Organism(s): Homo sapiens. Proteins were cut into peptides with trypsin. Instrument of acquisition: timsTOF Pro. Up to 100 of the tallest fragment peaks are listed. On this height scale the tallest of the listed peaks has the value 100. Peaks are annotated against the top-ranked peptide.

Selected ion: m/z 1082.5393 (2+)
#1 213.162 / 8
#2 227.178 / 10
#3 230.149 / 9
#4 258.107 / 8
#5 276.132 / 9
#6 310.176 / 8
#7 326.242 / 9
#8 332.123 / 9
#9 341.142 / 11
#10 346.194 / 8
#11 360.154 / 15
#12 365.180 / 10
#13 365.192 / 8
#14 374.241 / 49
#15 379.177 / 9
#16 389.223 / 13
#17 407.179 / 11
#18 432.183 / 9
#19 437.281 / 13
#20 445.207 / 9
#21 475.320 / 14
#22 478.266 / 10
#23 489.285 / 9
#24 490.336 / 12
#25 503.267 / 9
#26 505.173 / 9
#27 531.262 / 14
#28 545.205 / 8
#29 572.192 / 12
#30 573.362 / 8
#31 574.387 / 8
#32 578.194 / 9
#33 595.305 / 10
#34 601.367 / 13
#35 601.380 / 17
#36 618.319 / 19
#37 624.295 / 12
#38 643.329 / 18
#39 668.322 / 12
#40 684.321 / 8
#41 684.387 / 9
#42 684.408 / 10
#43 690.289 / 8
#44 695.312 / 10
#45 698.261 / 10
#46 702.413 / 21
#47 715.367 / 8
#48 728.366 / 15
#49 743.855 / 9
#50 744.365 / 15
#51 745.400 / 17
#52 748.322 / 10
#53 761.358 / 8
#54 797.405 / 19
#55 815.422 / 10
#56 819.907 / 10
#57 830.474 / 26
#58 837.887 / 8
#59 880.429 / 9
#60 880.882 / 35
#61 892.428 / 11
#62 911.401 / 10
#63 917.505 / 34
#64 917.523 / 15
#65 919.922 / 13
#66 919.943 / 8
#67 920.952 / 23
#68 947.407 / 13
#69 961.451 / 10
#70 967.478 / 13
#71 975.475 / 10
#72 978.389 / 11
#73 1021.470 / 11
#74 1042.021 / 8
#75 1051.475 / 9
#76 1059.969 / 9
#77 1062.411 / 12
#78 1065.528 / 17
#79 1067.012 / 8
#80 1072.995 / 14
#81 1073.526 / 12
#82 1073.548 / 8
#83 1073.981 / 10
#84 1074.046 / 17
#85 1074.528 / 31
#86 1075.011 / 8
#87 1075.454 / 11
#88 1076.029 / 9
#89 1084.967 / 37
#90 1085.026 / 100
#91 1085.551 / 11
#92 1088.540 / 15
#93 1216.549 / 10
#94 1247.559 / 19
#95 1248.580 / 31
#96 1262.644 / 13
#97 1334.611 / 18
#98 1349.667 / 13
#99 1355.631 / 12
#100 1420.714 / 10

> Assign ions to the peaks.
b2	213.16
b3	326.24
y3	374.24
b5	601.37
y10++	624.30
b6-H2O	684.41
b6	702.41
y6-NH3	728.37
y6	745.40
b7	830.47
y14-NH3++	837.89
y7	892.43
y15-NH3++	911.40
b8	917.51
y15++	919.92
y16-H2O++	967.48
y8	1021.47
precursor-H2O++	1073.53
precursor-NH3++	1074.05
y10	1247.56
y11	1334.61

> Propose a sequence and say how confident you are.
  VLLFQTQSPEEM[Oxidation]QGWINK [very strong, 99%]

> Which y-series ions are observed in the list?
y3, y6, y7, y8, y10, y11 and y15.

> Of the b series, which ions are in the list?
b2, b3, b5, b6, b7 and b8.